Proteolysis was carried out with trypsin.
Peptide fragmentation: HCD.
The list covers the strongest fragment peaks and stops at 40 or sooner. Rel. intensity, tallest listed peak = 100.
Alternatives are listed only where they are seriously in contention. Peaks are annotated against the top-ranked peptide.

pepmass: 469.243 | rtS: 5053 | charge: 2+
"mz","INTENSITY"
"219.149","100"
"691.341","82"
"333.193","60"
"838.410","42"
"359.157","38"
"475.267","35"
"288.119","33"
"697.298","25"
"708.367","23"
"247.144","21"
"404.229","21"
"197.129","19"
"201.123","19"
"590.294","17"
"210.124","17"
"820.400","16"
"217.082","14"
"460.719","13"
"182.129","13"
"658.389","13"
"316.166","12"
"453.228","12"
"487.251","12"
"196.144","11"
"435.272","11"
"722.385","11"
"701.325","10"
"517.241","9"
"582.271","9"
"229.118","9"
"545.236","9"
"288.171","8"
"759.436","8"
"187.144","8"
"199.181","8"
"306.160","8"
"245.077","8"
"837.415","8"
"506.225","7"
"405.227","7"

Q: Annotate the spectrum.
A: {"y2": 333.19, "y3": 404.23, "y4": 475.27, "y5": 590.29, "y6": 691.34, "y7": 838.41, "b2": 247.14, "y2-NH3": 316.17, "y7-H2O": 820.40, "a2": 219.15, "internal TD": 217.08, "internal TDA": 288.12, "internal TDAA": 359.16}

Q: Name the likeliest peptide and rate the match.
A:
1. VFTDAAWK - 99%

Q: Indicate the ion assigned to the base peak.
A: The ion at m/z 219.149 is a2, corresponding to the first 2 residues (VF), charge 1+, minus CO.

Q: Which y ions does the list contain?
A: y2, y3, y4, y5, y6 and y7.

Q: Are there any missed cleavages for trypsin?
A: Zero missed sites.

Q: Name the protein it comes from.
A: Glycosyltransferase (CT0344, Q8KFI2), residues 412 to 419.